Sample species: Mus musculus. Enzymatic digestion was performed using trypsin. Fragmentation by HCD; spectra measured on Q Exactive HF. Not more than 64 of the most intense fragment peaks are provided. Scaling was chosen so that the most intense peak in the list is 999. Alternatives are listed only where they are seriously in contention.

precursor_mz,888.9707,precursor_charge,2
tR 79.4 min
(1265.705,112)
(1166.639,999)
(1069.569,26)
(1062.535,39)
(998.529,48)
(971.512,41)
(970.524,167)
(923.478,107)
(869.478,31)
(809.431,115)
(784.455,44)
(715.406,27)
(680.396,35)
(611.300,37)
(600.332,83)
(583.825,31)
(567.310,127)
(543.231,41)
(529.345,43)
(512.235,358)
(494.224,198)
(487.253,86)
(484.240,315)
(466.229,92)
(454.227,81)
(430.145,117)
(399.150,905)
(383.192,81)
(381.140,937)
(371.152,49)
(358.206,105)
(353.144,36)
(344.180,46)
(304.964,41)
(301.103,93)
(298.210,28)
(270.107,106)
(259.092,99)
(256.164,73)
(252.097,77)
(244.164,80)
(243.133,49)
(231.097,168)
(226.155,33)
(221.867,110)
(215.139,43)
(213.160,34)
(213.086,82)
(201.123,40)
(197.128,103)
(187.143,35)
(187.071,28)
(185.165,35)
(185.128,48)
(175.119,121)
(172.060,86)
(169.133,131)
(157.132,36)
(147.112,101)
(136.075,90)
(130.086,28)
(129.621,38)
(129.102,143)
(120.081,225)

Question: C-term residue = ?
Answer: Lysine (K)

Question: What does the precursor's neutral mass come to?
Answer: M = (m/z − 1.00728) × 2 = 1775.927 Da.

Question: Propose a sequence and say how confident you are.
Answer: [-17.0265]-QGTEIVPVGEALLENPK
ID confidence: 99%

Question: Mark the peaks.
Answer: y1+ 147.112, y2+ 244.164, y3+ 358.206, y4+ 487.253, y5+ 600.332, y7+ 784.455, y9+ 970.524, y11+ 1166.639, y11++ 583.825, y12+ 1265.705, b3+ 270.107, b4+ 399.150, b5+ 512.235, b6+ 611.300, y1-H2O+ 129.102, y1-NH3+ 130.086, y2-H2O+ 226.155, b3-H2O+ 252.097, b4-H2O+ 381.140, b5-H2O+ 494.224, a4+ 371.152, a5+ 484.240, int AL-CO 157.132, int VP-CO 169.133, int AL 185.128, int IV-CO 185.165, int GE 187.071, int VP 197.128, int TE-H2O 213.086, int IV 213.160, int EI-CO 215.139, int TE 231.097, int EI 243.133, int ALL 298.210, int TEI 344.180, int PVGE 383.192, int LENP 454.227, int PVGEAL 567.310

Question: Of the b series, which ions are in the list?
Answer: b3, b4, b5 and b6.